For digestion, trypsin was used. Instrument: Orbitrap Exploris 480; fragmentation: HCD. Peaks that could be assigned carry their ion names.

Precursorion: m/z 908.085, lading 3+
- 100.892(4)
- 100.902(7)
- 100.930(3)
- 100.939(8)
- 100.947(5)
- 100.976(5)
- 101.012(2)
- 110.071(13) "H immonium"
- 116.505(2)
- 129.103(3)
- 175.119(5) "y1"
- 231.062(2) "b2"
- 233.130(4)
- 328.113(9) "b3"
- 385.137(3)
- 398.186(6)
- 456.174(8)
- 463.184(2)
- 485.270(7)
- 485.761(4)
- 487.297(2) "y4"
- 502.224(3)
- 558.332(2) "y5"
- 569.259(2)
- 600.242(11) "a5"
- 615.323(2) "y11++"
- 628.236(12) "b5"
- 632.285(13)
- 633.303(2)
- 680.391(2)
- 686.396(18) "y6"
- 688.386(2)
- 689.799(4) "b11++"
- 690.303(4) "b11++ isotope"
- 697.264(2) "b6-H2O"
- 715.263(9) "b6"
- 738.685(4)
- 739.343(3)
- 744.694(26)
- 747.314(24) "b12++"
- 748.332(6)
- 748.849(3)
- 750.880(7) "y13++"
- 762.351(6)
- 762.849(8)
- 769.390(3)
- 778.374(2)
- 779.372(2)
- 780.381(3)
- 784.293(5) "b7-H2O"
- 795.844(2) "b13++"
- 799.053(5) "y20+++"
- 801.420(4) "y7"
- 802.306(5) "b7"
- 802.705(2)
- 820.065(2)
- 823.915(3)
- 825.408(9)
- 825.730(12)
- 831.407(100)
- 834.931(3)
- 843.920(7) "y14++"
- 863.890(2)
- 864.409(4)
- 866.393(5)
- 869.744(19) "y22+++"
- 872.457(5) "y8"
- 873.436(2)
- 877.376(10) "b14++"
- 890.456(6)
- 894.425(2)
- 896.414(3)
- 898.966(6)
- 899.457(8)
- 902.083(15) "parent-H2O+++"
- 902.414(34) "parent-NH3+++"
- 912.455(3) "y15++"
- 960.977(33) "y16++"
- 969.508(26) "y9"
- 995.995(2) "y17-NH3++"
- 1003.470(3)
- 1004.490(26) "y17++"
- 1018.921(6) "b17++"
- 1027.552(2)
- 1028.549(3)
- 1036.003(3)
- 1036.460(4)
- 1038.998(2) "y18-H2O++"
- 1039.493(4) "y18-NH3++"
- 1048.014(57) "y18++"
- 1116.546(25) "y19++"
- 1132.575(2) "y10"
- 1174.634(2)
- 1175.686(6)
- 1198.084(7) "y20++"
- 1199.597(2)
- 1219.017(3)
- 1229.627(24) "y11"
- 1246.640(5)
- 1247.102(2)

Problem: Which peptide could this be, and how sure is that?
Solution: DDPYHSSPHWRDPYPADQAAQIR
Estimated confidence: 0.99
Other possibilities: -